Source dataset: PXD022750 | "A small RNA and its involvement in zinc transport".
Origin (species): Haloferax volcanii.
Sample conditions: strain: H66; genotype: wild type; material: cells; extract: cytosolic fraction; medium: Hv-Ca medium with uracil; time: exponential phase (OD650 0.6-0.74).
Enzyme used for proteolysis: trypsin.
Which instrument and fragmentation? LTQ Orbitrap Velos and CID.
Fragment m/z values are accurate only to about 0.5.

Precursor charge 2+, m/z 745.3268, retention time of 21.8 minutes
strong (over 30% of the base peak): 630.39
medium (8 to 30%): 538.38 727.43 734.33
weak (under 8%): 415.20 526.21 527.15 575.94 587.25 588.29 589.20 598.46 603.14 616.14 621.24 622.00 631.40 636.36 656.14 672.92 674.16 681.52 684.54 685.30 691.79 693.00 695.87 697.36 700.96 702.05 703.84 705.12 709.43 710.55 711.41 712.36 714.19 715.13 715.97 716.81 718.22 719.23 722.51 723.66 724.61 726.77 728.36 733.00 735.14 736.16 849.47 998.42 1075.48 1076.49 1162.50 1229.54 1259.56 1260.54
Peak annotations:
m/z 587.25: y5
m/z 734.33: y6 +M[Oxidation]
m/z 1075.48: y9 +PED
m/z 538.38: y9 2+
m/z 1162.50: y10 +S
m/z 1259.56: y11 +P
m/z 630.39: y11 2+
m/z 621.24: y11-H2O 2+
m/z 588.29: y5 M+1
m/z 735.14: y6 M+1
m/z 1076.49: y9 M+1
m/z 1260.54: y11 M+1
Best hit: TEPSPEDM[Oxidation]PVESR (prob. 99%)
Formula: C60H96N16O26S
Mass error: -0.8 ppm
Explained intensity: 61%
Stretches of unproven order: T1-E2, P5-D7, P9-R13